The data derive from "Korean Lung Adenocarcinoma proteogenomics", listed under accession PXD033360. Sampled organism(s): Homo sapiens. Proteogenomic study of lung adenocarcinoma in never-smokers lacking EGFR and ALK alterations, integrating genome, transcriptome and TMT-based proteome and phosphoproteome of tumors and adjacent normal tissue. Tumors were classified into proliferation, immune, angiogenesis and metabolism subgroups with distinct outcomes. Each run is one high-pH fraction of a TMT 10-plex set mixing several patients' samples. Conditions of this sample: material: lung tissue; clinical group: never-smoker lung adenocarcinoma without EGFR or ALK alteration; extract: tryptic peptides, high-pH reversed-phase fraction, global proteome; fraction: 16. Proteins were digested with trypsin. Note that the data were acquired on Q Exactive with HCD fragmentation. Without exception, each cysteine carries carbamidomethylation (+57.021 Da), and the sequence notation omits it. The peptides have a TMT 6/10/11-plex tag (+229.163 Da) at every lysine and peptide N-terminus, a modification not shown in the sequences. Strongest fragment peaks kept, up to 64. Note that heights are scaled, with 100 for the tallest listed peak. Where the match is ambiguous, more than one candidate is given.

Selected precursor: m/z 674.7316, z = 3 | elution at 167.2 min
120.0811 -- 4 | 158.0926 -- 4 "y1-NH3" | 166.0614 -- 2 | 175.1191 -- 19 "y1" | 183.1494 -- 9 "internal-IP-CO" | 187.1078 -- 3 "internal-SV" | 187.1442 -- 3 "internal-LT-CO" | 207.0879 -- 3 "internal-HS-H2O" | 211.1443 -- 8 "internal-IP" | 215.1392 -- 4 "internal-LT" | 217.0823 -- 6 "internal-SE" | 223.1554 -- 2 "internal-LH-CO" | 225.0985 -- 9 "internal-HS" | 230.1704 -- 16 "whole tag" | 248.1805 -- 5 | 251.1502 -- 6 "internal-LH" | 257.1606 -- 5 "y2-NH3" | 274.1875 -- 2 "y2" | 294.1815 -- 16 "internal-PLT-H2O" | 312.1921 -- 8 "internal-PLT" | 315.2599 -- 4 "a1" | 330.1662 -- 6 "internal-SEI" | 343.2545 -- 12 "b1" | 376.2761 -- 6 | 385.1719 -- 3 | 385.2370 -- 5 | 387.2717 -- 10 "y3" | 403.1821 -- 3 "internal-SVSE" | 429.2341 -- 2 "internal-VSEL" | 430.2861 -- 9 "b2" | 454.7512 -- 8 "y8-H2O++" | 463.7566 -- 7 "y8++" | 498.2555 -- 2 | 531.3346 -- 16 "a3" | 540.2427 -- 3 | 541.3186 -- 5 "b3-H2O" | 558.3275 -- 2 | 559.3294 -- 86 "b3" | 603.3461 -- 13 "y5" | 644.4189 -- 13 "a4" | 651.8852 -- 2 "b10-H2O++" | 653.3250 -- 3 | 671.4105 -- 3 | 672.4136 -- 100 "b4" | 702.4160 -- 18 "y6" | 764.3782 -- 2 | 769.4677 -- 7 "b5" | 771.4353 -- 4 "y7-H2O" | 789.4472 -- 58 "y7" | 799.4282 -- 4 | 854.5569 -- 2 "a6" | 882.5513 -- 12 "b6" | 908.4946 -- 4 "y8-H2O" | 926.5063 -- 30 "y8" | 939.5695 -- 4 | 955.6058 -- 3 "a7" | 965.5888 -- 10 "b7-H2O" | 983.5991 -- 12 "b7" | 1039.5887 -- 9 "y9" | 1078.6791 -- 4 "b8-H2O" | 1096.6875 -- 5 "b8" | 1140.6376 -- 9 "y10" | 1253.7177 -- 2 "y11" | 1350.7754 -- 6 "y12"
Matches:
- LSEIPLTLHSVSELVR	secure, 99%
PTMs: only the fixed ones
Formula: C88[13C]4H157N22[15N]O27
Calculated mass: 2021.1724 Da
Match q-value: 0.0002
Protein: Tyrosine-protein kinase BAZ1B (BAZ1B, Q9UIG0)
Residues: 678-693
Observed mass: 2021.173 Da
Residues the ladder does not order: S12-E13